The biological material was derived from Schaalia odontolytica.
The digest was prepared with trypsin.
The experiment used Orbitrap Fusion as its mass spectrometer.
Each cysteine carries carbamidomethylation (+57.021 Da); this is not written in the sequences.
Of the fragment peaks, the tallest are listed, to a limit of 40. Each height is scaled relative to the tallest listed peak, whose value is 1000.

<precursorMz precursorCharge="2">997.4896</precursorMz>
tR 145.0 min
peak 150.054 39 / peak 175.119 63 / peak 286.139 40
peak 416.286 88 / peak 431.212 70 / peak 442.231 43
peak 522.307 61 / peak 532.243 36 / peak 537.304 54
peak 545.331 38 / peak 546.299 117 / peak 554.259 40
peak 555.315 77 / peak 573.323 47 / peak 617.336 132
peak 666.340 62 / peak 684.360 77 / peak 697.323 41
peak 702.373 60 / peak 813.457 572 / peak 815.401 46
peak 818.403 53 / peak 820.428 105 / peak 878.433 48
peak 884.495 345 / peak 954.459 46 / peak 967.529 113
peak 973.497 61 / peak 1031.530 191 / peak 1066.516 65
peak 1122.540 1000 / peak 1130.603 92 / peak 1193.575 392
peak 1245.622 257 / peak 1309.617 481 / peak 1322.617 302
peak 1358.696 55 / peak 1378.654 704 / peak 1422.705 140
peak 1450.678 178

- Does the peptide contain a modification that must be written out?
  Yes. Present: oxidation on M10.

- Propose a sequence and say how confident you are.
    GLDQGTIDYM(+15.99)APVAGNTVR | 0.99

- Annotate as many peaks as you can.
  175.119 is y1; 286.139 is b3; 546.299 is y5; 554.259 is b6-H2O; 617.336 is y6; 813.457 is y8; 884.495 is y9; 967.529 is y10-CH4SO; 1031.530 is y10; 1245.622 is y12-CH4SO; 1309.617 is y12; 1358.696 is y13-CH4SO; 1422.705 is y13

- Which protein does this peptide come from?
  Alpha-1,4 glucan phosphorylase (CYJ22_03555, A0A2I1I142), residues 373 to 391; the same sequence is also encoded elsewhere (other genes: 2).

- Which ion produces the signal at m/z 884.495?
  m/z 884.495 is due to y9, that is, the last 9 residues (APVAGNTVR), charge 1+.

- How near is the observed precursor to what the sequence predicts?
  The theoretical value, m/z 997.4860, yields a relative error of +3.6 ppm.